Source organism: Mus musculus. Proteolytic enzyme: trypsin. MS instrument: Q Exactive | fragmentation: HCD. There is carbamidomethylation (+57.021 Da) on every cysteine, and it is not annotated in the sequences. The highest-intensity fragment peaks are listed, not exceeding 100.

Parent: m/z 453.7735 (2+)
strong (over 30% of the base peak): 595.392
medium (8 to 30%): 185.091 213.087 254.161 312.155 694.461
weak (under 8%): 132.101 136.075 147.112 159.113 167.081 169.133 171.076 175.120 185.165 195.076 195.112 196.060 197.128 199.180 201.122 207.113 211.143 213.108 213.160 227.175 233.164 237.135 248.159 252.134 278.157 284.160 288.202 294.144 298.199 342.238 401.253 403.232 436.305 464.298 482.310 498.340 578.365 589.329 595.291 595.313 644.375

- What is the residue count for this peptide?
  8 amino acid residues.

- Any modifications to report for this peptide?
  No modification to report.

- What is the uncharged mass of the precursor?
  Computed: 905.532 Da. Method: (m/z − 1.00728) × 2.

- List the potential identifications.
  DPVPRPLL
Confidence: high
Also possible: none

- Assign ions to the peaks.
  {"y1": 132.101, "internal-PV-CO": 169.133, "a2": 185.091, "b2-H2O": 195.076, "internal-PV": 197.128, "internal-PL": 211.143, "b2": 213.087, "y2-H2O": 227.175, "internal-PR": 254.161, "a3": 284.160, "b3-H2O": 294.144, "y5²⁺": 298.199, "b3": 312.155, "y3": 342.238, "internal-PRPL": 464.298, "y4": 498.340, "y5-NH3": 578.365, "y5": 595.392, "y6": 694.461}

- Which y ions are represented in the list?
  y1, y3, y4, y5 and y6.

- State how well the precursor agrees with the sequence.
  Error in ppm: -1.1 (calculated m/z 453.7740).